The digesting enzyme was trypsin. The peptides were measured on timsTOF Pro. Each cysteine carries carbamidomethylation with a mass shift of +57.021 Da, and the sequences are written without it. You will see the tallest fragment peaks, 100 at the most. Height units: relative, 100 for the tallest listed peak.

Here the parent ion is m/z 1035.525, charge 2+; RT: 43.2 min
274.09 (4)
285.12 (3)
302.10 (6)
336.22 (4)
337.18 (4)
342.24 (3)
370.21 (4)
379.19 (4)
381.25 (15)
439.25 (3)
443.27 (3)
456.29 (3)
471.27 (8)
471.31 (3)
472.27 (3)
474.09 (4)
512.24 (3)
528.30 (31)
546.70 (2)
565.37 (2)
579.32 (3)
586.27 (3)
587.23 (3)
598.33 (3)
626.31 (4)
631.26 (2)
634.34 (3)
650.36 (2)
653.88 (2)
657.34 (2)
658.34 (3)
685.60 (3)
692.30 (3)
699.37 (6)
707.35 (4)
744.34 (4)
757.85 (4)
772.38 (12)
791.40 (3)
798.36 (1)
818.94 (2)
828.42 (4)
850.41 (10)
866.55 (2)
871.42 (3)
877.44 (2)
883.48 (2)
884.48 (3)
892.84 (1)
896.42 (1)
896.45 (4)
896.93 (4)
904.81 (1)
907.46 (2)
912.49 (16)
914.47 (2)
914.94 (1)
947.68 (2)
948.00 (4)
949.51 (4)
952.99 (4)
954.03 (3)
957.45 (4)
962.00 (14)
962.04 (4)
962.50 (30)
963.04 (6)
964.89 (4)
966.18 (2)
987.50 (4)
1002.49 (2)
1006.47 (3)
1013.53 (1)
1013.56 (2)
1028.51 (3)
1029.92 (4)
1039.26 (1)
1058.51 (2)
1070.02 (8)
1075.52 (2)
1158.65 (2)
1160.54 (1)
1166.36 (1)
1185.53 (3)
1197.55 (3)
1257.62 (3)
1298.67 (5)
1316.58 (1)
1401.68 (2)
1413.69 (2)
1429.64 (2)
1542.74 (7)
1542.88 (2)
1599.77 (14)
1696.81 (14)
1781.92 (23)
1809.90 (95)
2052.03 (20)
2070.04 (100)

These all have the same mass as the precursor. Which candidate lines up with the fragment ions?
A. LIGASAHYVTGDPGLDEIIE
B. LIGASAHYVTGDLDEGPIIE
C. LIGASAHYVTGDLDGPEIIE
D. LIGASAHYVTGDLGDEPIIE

B

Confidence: very strong
Ion assignments:
- internal DEG, 302.10
- internal GPII, 381.25
- y4, 471.27
- y5, 528.30
- b7, 650.36
- y6, 657.34
- b14++, 707.35
- y7, 772.38
- b18-H2O++, 896.45
- b9, 912.49
- b19-H2O++, 952.99
- b19++, 962.00
- b19++ 13C, 962.50
- b10, 1013.53
- y12, 1257.62
- b13, 1298.67
- b14, 1413.69
- b15, 1542.74
- b16, 1599.77
- b17, 1696.81
- b18, 1809.90
- precursor, 2070.04